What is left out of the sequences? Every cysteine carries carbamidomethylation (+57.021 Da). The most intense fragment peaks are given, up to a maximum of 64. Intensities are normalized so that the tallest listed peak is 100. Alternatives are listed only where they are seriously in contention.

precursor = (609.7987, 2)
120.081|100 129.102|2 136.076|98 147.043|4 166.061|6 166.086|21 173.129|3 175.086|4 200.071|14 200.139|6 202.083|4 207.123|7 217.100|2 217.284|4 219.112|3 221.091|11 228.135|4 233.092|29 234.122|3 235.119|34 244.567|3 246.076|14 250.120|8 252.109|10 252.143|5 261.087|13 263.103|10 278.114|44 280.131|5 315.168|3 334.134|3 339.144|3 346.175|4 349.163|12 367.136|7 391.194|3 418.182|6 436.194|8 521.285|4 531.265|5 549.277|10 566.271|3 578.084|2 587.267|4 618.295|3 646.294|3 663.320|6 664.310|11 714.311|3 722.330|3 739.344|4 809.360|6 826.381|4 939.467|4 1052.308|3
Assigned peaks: 166.086 [y1 +F], 280.131 [y2 +N], 278.114 [b2 +YN], 391.194 [b3 +L], 739.344 [b6 +PHN], 826.381 [b7 +S], 939.467 [b8 +L], 263.103 [y2-NH3], 714.311 [y6-NH3], 261.087 [b2-NH3], 722.330 [b6-NH3], 809.360 [b7-NH3], 250.120 [a2], 200.139 [internal NL-CO], 202.083 [internal NS], 207.123 [internal PH-CO], 228.135 [internal NL], 235.119 [internal PH], 252.109 [internal HN], 315.168 [internal NSL], 349.163 [internal PHN], 436.194 [internal PHNS], 549.277 [internal PHNSL], 663.320 [internal PHNSLN], 120.081 [immonium F], 136.076 [immonium Y]
Plausible peptides:
- YNLPHNSLNF, probability 0.99
Modified residues: none | Chemical formula: C56H79N15O16 | Monoisotopic mass: 1217.5829 Da | Precursor error: -0.1 ppm | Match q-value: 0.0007 | Residues the ladder does not order: Y1-N2, P4-N6

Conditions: The study's record names Candida albicans and Proteus mirabilis HI4320. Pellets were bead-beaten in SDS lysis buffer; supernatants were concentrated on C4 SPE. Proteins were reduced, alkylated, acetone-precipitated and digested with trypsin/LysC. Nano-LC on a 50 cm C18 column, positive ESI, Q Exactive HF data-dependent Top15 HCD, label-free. Conditions of this sample: strain: HI4320; medium: KBM cell culture medium; treatment: none (unconditioned medium); time: 5 h. The protein sample was treated with trypsin for digestion. Instrument for these spectra: Q Exactive HF.